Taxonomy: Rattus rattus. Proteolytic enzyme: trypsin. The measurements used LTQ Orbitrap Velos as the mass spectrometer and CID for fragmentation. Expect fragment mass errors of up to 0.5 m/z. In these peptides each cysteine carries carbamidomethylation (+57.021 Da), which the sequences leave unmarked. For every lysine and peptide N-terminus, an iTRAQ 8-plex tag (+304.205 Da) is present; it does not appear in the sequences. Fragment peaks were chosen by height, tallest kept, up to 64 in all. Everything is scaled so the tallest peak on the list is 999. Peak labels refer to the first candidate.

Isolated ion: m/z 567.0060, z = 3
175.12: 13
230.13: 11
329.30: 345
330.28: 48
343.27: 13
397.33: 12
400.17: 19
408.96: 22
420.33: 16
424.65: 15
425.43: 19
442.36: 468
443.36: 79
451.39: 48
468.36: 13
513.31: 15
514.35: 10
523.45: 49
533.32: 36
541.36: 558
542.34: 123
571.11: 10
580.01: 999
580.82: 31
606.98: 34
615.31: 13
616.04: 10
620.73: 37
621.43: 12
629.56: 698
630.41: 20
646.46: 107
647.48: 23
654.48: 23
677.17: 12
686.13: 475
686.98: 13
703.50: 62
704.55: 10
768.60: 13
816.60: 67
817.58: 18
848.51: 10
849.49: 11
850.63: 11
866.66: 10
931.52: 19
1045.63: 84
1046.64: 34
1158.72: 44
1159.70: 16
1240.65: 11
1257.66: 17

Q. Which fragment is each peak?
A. 329.30 y3, 408.96 b5^2, 442.36 y4, 443.36 y4 13C, 533.32 b2, 541.36 y5, 542.34 y5 13C, 580.01 b8^2, 629.56 b9^2, 646.46 b3, 647.48 b3 13C, 654.48 y6, 686.13 b10^2, 703.50 b4, 704.55 b4 13C, 816.60 b5, 817.58 b5 13C, 1045.63 b7, 1046.64 b7 13C, 1158.72 b8, 1159.70 b8 13C

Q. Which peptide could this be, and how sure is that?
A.
1. DLIGIDNLVIPGR (high)

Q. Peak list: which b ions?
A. b2, b3, b4, b5, b7, b8, b9 and b10.